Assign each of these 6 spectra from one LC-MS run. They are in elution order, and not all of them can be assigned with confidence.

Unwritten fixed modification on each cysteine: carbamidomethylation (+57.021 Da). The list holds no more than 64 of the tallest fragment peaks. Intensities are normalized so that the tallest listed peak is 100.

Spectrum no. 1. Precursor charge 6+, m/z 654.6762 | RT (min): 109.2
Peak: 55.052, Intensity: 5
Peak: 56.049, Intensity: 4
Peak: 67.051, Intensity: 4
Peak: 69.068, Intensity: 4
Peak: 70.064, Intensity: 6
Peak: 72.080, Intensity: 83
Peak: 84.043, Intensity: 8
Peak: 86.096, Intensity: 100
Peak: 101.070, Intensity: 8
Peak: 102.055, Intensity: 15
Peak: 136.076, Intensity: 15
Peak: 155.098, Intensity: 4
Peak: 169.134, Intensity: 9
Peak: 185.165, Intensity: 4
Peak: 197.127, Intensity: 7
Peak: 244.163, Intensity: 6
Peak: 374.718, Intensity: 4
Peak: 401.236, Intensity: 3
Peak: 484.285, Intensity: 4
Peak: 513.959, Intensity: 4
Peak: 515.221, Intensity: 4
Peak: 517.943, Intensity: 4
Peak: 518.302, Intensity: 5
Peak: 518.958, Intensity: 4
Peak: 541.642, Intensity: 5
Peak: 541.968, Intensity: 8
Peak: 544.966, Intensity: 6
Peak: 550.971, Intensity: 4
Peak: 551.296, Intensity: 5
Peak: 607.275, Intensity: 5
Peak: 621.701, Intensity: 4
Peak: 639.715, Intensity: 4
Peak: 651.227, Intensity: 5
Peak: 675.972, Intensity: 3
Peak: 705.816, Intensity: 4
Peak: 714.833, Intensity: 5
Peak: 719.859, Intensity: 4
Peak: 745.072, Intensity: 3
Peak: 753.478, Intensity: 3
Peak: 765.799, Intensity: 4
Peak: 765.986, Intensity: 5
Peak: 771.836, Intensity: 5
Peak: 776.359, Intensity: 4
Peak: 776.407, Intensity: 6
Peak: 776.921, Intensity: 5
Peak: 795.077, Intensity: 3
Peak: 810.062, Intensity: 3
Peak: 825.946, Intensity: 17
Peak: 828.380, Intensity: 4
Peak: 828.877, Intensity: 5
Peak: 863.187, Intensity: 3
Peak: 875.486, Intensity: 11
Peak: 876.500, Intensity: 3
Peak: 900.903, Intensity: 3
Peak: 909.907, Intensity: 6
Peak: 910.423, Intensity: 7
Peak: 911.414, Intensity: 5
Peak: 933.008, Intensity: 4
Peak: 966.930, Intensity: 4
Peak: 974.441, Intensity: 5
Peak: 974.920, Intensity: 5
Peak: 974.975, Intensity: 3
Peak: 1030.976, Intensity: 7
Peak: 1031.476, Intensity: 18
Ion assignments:
y2 +PK: 244.16
y12^2+: 771.84
y13^2+ +I: 828.38
y14^2+ +Y: 909.91
y15^2+ +E: 974.44
y16^2+ +L: 1030.98
b2 +VP: 197.13
b15^2+: 825.95
b15^3+: 550.97
b16^2+ +V: 875.49
y14-H2O^2+: 900.90
a2: 169.13
immonium P: 70.06
immonium V: 72.08
immonium E-H2O: 84.04
immonium L/I: 86.10
immonium Q: 101.07
immonium E: 102.06
immonium Y: 136.08
y13^2+ 13C: 828.88
Rank 1: VPVLVHHDKPLAESQVILEYIDETWENYPILPK plus a potassium ion in place of a proton (+37.956 Da), site not determined - 40%
Observed mass: 3922.014 Da

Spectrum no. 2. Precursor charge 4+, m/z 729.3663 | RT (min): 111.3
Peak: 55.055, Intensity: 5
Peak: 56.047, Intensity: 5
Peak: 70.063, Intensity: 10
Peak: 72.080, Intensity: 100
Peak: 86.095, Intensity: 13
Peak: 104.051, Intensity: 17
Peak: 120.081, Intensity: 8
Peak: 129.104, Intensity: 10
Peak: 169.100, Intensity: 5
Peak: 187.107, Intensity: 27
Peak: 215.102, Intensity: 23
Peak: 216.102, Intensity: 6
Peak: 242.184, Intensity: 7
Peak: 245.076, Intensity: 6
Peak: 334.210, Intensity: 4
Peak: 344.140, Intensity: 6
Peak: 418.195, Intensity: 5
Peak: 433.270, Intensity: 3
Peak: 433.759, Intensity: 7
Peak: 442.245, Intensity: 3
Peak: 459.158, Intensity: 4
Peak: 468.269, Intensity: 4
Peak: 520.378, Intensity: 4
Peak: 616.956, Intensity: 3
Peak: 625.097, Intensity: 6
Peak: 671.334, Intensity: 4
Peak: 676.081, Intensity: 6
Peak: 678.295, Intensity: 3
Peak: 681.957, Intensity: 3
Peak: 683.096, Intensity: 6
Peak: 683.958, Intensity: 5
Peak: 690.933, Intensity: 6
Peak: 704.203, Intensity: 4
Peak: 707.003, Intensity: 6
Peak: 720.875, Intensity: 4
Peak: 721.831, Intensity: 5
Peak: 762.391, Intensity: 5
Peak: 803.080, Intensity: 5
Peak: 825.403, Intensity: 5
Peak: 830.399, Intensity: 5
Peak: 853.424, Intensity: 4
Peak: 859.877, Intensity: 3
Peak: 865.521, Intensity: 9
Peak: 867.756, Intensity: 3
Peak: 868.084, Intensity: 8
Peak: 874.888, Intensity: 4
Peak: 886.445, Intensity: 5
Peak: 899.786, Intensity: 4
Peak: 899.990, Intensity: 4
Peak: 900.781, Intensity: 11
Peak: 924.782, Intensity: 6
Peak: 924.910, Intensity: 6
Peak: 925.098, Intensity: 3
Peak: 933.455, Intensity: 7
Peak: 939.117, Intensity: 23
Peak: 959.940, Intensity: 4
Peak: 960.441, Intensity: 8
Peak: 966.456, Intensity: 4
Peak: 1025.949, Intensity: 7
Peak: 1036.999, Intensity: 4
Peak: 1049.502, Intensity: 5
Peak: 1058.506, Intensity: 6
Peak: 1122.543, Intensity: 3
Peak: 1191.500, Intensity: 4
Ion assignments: no assignments
Rank 1: none found
Observed mass: 2913.436 Da

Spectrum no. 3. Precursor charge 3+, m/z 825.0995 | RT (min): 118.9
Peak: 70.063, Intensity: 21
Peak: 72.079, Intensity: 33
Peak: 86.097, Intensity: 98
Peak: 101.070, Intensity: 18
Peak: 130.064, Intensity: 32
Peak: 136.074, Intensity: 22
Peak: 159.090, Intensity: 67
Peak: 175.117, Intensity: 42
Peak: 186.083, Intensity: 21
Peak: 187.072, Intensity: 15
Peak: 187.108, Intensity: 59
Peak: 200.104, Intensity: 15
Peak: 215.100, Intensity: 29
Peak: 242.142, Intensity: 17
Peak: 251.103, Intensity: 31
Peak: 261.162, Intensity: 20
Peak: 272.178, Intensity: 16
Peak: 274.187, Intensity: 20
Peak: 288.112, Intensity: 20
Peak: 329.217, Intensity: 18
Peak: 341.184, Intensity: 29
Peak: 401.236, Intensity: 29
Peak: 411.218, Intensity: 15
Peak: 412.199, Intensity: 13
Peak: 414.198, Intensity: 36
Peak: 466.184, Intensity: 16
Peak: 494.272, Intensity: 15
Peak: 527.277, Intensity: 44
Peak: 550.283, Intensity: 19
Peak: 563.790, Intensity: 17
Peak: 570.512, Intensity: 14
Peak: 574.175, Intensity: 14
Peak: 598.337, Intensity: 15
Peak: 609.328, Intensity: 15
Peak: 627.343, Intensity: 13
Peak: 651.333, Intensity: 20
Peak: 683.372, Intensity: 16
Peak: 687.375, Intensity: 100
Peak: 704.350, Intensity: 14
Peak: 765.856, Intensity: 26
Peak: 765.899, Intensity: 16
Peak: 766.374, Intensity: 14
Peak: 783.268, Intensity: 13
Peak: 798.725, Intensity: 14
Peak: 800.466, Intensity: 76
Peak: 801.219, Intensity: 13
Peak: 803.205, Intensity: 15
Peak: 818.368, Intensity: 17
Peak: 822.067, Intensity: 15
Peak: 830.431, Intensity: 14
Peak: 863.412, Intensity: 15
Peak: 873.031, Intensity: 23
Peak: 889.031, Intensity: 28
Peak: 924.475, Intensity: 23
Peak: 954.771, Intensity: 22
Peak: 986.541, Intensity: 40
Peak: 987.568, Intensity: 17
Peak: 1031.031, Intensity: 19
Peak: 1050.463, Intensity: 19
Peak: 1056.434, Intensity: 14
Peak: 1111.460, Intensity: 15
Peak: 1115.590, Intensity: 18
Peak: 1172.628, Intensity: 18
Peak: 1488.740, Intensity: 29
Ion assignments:
y1 +R: 175.12
y2 +V: 274.19
y6: 687.38
y7 +I: 800.47
y8 +W: 986.54
y10 +GE: 1172.63
y17^2+: 924.48
b2 +DV: 215.10
b4 +AQ: 414.20
b5 +L: 527.28
b7 +VG: 683.37
b8 +F: 830.43
b11 +LAT: 1115.59
b6-NH3: 609.33
a2: 187.11
internal-DA: 187.07
internal-AQ: 200.10
immonium V: 72.08
immonium L/I: 86.10
immonium Q: 101.07
immonium W: 159.09
Rank 1: DVAQLVGFLATDAGEWIN[+0.9840]GQIVR - 80%; or DVAQLVGFLATDAGEWINGQ[+0.9840]IVR - 15%
Observed mass: 2472.277 Da

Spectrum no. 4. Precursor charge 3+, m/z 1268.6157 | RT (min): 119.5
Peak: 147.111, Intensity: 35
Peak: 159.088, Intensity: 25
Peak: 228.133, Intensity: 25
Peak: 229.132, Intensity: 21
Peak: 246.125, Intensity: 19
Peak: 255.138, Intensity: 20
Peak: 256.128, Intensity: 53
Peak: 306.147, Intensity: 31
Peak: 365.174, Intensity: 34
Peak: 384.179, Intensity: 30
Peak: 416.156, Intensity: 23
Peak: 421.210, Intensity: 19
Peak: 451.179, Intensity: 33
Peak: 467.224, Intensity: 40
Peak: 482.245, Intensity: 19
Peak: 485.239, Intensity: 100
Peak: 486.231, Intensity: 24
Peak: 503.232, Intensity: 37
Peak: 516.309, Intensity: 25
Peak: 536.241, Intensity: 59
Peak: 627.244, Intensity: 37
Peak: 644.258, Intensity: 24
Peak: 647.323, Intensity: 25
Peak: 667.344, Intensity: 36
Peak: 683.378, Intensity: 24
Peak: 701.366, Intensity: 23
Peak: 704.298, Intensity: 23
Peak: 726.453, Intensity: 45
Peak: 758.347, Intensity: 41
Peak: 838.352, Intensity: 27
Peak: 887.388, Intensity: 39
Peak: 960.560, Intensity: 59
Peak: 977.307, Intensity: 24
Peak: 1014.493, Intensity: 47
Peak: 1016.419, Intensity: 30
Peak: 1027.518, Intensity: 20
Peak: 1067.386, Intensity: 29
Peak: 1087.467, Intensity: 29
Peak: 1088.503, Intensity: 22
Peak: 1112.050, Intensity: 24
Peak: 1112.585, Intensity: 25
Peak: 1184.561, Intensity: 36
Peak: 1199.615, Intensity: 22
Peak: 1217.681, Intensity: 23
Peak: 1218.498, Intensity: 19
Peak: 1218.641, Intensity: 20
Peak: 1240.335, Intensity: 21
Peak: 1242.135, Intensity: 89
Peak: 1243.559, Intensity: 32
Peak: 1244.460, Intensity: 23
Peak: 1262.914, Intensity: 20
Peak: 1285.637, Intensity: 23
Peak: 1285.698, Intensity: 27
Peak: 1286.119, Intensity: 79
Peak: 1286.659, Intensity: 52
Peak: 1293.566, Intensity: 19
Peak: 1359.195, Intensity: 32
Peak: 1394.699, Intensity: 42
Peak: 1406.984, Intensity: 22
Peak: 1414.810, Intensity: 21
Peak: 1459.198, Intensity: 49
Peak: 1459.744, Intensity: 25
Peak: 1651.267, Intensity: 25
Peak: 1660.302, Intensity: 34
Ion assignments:
y1 +K: 147.11
y8: 726.45
y10 +PH: 960.56
y11^2+ +A: 516.31
y12 +W: 1217.68
y21^2+: 1112.05
y23^2+ +PY: 1242.14
y24^2+ +S: 1285.64
y25^2+ +F: 1359.20
y26^2+ +A: 1394.70
y27^2+ +E: 1459.20
y30^2+ +CLE: 1660.30
b2 +[+27.9949]-NI: 256.13
b4 +QT: 485.24
b6 +CL: 758.35
b7 +E: 887.39
b8 +E: 1016.42
b9 +A: 1087.47
y30-H2O^2+: 1651.27
b4-H2O: 467.22
b5-H2O: 627.24
a2: 228.13
precursor-NH3^3+: 1262.91
internal-DWN: 416.16
internal-YGIS: 421.21
Rank 1: [+27.9949]-NIQTCLEEAFSPYGISDWNSVFWAPHPGGAAIIK - 40%
Observed mass: 3802.825 Da

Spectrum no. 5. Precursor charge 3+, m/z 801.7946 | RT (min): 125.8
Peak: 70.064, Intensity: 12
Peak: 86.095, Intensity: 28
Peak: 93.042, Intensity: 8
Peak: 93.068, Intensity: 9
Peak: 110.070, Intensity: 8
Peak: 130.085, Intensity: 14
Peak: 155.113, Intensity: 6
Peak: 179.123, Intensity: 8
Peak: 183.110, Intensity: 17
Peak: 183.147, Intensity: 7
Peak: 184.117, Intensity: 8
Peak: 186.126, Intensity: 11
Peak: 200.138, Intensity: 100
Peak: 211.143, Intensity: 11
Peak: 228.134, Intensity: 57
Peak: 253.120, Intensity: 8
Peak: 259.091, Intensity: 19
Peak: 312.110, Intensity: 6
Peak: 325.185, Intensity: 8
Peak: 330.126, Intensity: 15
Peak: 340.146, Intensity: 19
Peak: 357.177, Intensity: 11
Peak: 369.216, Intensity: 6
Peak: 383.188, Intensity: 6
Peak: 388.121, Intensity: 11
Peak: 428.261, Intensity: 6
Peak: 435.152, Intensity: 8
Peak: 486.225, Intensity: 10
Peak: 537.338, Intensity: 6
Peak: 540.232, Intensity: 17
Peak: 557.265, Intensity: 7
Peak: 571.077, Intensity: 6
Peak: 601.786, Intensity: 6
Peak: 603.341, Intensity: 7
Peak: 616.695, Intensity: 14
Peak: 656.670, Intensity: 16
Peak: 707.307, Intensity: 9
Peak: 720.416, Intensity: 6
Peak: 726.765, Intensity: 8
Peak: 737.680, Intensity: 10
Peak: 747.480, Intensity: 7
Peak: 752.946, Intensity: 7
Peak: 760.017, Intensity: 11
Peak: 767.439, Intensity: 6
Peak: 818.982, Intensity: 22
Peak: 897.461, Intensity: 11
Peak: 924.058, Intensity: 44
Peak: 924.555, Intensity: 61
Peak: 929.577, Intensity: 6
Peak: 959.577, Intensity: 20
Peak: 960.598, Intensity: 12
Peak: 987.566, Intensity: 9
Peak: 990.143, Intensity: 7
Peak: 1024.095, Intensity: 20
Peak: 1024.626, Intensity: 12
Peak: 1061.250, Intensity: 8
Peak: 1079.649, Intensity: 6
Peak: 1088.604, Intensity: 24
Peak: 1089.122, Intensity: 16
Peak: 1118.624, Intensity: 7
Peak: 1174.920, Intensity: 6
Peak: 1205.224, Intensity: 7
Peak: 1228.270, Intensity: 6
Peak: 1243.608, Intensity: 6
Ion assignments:
y9: 987.57
y15^2+: 818.98
y17^2+ +PL: 924.06
y18^2+ +A: 959.58
y19^2+ +E: 1024.10
y20^2+ +Q[+0.9840]: 1088.60
b2 +NI: 228.13
b3 +Q[+0.9840]: 357.18
b4 +E: 486.23
b5 +A: 557.27
y1-NH3: 130.09
b3-NH3: 340.15
b5-NH3: 540.23
a2: 200.14
internal-PL-CO: 183.15
internal-PL: 211.14
internal-Q[+0.9840]E: 259.09
internal-PLN: 325.19
internal-PLNVI: 537.34
immonium P: 70.06
immonium L/I: 86.10
immonium H: 110.07
y17^2+ 13C: 924.56
Rank 1: NIQ[+0.9840]EAPLPLNVILSISHAVFVK - 90%
Mods: deamidation on Q3
Theoretical neutral mass: 2402.3573 Da
Precursor error: +1.9 ppm
Observed mass: 2402.362 Da

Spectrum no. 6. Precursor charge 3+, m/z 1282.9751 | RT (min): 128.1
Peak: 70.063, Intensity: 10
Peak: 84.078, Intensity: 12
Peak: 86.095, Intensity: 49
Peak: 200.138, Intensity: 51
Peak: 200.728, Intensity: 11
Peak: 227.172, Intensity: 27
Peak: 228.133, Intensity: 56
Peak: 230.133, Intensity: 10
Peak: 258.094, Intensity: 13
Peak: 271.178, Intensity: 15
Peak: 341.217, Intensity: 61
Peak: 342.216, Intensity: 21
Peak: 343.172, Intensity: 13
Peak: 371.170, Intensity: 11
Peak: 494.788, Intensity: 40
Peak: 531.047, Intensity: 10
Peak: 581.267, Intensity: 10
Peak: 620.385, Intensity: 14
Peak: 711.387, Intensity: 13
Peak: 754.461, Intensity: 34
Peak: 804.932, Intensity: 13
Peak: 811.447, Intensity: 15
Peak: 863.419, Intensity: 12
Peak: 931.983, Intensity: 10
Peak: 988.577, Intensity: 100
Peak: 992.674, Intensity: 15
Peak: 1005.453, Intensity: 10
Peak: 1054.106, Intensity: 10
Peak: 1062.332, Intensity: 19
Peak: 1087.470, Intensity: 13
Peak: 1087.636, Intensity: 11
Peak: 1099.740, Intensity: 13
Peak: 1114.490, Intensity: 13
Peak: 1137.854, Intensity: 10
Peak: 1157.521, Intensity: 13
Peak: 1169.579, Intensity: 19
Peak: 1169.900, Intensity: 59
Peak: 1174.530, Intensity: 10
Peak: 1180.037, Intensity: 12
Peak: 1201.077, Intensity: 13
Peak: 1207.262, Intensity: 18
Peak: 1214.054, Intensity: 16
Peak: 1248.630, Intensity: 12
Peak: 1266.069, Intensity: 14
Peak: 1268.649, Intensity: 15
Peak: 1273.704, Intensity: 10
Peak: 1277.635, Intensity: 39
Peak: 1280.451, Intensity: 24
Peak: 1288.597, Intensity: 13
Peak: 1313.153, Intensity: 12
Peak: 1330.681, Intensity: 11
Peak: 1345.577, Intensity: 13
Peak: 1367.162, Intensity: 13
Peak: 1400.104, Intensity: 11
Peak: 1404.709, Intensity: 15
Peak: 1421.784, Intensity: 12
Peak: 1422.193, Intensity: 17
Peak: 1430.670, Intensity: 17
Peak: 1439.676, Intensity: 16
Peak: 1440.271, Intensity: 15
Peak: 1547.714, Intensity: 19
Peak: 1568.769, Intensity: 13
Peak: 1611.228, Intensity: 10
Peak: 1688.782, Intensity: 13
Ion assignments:
y8: 754.46
y10 +PH: 988.58
y10^2+: 494.79
y11 +V: 1087.64
y12 +W: 1273.70
y24^2+: 1330.68
y28^2+: 1568.77
y32^3+: 1207.26
b2 +NI: 228.13
b3 +L: 341.22
b6 +PCL: 711.39
y2-NH3: 271.18
b5-NH3: 581.27
b10-H2O: 1169.58
a2: 200.14
immonium P: 70.06
immonium L/I: 86.10
Rank 1: NILPCLEEAFTPFGISDWNSLFWVPHPGGAAILR, carrying a sodium ion in place of a proton (+21.982 Da) at an undetermined site - 40%
Observed mass: 3845.903 Da

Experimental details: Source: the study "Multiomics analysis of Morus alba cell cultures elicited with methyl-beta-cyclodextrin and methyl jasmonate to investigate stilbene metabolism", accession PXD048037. Derived from Morus alba. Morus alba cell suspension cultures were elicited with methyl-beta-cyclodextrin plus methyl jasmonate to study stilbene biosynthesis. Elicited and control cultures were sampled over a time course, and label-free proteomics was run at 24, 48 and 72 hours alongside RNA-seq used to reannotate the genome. Lyophilized cells washed, phenol protein extraction, methanol/ammonium acetate precipitation, trypsin digestion, C18 cleanup; Agilent 1290 UHPLC with AdvanceBio Peptide mapping column, 3-40% ACN gradient, 6550 iFunnel Q-TOF, Auto MS/MS top 20, label-free. Sample details: material: suspension culture cells; extract: total protein, phenol extraction, tryptic digest; time: 72 h. Proteolysis was carried out with trypsin. These are CID spectra acquired on 6550 iFunnel Q-TOF LC/MS.